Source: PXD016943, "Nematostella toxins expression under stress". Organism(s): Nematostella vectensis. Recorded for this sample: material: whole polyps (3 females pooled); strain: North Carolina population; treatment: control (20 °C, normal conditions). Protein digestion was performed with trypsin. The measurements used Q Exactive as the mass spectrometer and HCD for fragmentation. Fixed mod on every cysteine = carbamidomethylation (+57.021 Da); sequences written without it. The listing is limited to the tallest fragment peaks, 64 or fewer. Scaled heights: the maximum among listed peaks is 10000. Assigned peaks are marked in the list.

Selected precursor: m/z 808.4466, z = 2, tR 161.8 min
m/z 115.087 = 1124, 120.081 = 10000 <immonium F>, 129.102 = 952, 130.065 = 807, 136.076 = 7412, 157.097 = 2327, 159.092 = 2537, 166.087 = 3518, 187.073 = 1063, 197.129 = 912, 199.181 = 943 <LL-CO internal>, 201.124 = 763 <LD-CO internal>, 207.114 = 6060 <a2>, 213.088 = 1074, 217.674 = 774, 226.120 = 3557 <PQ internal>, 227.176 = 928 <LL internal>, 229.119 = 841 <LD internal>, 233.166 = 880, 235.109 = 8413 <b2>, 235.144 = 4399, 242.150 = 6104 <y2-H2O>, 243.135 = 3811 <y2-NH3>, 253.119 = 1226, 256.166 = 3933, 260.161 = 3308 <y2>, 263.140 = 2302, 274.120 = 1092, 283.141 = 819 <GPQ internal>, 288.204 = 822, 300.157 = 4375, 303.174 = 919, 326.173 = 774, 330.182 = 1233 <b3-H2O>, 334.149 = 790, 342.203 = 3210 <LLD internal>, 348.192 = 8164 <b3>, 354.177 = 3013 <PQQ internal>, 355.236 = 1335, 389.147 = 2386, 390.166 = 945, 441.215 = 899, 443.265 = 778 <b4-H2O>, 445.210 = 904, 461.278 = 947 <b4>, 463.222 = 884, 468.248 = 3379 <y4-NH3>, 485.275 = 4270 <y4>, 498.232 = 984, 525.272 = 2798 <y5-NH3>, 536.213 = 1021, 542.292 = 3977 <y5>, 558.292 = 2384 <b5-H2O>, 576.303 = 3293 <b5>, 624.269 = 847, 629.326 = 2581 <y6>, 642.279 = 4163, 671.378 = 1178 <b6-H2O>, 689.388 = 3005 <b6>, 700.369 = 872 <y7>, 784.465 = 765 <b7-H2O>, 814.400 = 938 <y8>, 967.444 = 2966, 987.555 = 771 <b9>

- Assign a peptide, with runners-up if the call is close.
  SFLLDLLNASGPQQL
Estimated probability: 99%